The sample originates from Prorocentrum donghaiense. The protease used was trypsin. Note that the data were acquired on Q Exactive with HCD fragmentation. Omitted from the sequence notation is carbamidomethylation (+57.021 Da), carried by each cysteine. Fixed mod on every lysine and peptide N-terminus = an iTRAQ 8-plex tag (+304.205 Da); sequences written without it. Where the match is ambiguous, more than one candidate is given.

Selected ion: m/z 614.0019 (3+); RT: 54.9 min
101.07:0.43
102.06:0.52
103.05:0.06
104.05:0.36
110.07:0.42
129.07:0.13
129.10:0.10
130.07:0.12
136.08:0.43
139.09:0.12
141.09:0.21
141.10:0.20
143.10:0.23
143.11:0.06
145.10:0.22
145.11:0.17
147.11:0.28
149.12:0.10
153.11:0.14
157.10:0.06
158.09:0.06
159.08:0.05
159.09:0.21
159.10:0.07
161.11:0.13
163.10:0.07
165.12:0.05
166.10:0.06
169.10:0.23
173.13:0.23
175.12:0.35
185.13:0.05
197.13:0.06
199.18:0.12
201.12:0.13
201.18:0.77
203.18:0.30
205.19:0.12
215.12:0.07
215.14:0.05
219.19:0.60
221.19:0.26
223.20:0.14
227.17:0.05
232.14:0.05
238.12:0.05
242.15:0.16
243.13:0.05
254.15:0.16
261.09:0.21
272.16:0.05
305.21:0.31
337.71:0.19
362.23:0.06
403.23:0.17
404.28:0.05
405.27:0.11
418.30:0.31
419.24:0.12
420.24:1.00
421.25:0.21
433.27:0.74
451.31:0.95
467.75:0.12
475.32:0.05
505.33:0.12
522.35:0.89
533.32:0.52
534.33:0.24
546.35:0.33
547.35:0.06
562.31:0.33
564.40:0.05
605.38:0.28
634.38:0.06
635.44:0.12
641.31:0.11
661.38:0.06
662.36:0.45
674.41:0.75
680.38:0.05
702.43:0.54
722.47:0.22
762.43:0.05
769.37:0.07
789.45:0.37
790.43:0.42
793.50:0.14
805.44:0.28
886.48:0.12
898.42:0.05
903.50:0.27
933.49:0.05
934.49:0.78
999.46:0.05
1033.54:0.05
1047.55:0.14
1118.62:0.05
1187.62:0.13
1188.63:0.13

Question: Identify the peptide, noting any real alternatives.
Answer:
#1 DLEQFNSPALFVR | 99%

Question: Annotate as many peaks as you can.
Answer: 175.12 y1, 421.25 y3, 534.33 y4, 605.38 y5, 702.43 y6, 789.45 y7, 903.50 y8, 420.24 b1, 533.32 b2, 662.36 b3, 790.43 b4, 158.09 y1-NH3, 886.48 y8-NH3, 1033.54 b6-H2O, 505.33 a2, 634.38 a3, 762.43 a4, 101.07 Q immonium, 102.06 E immonium, 305.21 cleaved tag
Further peaks fit a co-eluting peptide: GAEVQILLGTYTEQGTNHGR (4+, m/z 612.82): 232.14 y2, 433.27 b2, 562.31 b3, 641.31 y6, 661.38 b4, 769.37 y7, 999.46 y9